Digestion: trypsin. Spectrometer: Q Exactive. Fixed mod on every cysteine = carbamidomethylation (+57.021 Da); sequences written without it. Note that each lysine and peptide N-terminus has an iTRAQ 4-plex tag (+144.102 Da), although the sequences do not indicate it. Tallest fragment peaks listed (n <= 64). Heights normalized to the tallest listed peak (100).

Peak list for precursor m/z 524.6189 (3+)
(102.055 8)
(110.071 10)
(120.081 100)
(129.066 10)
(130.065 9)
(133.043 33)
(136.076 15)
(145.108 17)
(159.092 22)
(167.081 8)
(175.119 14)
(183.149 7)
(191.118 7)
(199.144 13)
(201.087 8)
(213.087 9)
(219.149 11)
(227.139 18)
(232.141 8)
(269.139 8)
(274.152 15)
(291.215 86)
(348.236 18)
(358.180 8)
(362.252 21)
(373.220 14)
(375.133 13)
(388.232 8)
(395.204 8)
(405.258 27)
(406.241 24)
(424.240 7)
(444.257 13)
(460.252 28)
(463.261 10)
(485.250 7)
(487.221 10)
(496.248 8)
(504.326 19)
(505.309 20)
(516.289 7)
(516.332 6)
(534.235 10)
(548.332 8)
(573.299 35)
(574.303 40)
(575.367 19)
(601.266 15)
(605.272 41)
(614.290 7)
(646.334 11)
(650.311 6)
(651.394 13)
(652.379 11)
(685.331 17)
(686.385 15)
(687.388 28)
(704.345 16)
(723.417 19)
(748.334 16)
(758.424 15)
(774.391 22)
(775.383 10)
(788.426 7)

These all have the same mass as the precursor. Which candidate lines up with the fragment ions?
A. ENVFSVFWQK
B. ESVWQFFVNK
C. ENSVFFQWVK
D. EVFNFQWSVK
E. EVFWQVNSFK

ESVWQFFVNK, option B.

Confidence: 0.98
Peaks accounted for:
mz,ion
102.055,imm. E
120.081,imm. F
145.108,tag ion
159.092,imm. W
274.152,b1
291.215,y1
388.232,y2-NH3
405.258,y2
460.252,b3
504.326,y3
646.334,b4
651.394,y4
774.391,b5